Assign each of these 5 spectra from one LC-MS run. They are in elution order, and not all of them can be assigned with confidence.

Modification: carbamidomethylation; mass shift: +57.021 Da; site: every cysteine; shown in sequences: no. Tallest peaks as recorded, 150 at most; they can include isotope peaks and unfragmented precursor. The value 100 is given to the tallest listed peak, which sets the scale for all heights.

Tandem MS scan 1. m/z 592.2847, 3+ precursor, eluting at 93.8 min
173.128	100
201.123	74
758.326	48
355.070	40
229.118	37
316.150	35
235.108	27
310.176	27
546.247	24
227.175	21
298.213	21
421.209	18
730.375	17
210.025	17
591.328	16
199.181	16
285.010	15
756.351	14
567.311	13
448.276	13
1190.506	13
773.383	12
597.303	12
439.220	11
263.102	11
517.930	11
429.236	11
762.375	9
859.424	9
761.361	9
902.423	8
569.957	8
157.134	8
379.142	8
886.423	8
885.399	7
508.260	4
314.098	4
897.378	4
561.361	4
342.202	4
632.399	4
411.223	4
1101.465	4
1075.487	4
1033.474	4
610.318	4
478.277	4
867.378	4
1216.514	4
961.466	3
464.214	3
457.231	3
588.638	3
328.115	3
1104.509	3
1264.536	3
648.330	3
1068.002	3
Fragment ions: no ion series assigned
Peptide: none found

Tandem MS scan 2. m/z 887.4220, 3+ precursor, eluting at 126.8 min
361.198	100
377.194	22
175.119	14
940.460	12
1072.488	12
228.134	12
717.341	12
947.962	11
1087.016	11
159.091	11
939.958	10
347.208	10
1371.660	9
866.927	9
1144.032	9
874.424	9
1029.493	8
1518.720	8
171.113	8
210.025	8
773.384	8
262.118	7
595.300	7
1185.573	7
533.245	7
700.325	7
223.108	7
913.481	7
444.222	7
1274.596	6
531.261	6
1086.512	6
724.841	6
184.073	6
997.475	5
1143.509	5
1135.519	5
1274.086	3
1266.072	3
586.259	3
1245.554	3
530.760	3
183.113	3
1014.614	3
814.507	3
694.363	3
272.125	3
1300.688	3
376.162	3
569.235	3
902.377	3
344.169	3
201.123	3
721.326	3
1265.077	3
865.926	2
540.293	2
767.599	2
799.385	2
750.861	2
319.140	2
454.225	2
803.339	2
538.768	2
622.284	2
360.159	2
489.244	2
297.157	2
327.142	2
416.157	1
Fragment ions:
175.119 → y1
361.198 → y2
533.245 → y4
530.760 → y8++
773.384 → y13++
874.424 → y14++
947.962 → y15++
1029.493 → y16++
1086.512 → y17++
1274.086 → y21++
171.113 → b2
228.134 → b3
489.244 → b5
344.169 → y2-NH3
1265.077 → y21-H2O++
586.259 → b6-NH3
183.113 → int. LS-H2O
201.123 → int. LS
262.118 → int. FN
319.140 → int. GFN
376.162 → int. FNN
159.091 → imm(W)
1087.016 → y17++ isotope
1274.596 → y21++ isotope
Peptide: IGGFNNYFW(ox)IGLSDRELEGDWR - 70%

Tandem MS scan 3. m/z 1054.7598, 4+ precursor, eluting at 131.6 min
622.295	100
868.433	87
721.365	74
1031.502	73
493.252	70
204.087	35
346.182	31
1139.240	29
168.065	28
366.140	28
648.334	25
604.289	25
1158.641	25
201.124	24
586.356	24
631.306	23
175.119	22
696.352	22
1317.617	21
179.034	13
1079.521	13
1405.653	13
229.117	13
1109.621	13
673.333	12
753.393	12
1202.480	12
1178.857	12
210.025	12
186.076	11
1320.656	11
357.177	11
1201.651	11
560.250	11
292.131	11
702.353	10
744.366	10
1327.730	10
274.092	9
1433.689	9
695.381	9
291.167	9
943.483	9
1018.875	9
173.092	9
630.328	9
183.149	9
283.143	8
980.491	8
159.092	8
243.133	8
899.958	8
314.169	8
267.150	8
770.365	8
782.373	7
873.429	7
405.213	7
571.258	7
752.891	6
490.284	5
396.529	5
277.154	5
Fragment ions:
175.119 → y1
346.182 → y3
493.252 → y4
622.295 → y5
721.365 → y6
868.433 → y7
1031.502 → y8
1317.617 → y11
648.334 → b5
1079.521 → b9
604.289 → b10++
1320.656 → b11
696.352 → b12++
752.891 → b13++
630.328 → b5-H2O
631.306 → b5-NH3
173.092 → int. TA
201.124 → int. VE-CO
229.117 → int. VE
243.133 → int. LE
277.154 → int. LY
292.131 → int. YQ
314.169 → int. LEA
405.213 → int. LYQ
560.250 → int. PYGNQ
673.333 → int. PYGNQL
753.393 → b13++ isotope
Peptide: YNEKLPYGNQLALYQILEASTAQSDSGTQYFVEFNGR selected as M+1 - 50%; YNEKLPYGNQLALYQILEASTAQ(deam)SDSGTQYFVEFNGR - 20%; YNEKLPYGNQLALYQ(deam)ILEASTAQSDSGTQYFVEFNGR - 20%
Either deamidation, or the instrument picked a heavier isotope.

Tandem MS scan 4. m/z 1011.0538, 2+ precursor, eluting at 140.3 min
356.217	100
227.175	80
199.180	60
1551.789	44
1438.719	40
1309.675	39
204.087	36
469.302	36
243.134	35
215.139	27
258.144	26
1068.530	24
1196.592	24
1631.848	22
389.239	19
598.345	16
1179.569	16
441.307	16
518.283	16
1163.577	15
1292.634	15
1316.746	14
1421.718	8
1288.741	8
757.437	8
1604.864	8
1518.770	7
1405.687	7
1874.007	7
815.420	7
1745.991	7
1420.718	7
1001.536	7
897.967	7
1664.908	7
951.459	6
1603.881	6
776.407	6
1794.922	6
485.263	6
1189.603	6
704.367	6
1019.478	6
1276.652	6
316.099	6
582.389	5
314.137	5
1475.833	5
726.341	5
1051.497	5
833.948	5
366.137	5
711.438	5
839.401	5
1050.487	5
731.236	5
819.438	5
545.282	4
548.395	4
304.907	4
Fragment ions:
1664.908 → y14
243.134 → b2
356.217 → b3
485.263 → b4
598.345 → b5
1050.487 → y9-NH3
1163.577 → y10-H2O
1276.652 → y11-H2O
215.139 → a2
1001.536 → precursor-H2O++
1051.497 → y9-NH3 isotope
Peptide: IEIEIKINHEGEVNRAR selected as M+1 - 60%

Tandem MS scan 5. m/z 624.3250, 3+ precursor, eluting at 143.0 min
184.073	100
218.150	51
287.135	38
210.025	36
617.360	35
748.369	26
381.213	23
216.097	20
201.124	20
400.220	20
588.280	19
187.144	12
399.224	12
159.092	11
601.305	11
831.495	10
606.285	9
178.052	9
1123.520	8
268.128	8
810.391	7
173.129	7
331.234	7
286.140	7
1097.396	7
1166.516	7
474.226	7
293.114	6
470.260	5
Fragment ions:
218.150 → y2
331.234 → y3
617.360 → y6
831.495 → y8
286.140 → b2
399.224 → b3
601.305 → b5
748.369 → b6
201.124 → y2-NH3
268.128 → b2-H2O
381.213 → b3-H2O
1123.520 → b9-H2O
216.097 → int. SQ
287.135 → int. SQA
293.114 → int. YE
400.220 → int. ISQA
Peptide: (fo)-EKLMAFYETISQAIKA - 75%; EK(fo)LMAFYETISQAIKA - 10%
These differ only in where the modification sits.

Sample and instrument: The sample originates from Salmo salar. Recorded for this sample: material: blood plasma. The protease used was trypsin. What were the spectra measured on? Q Exactive.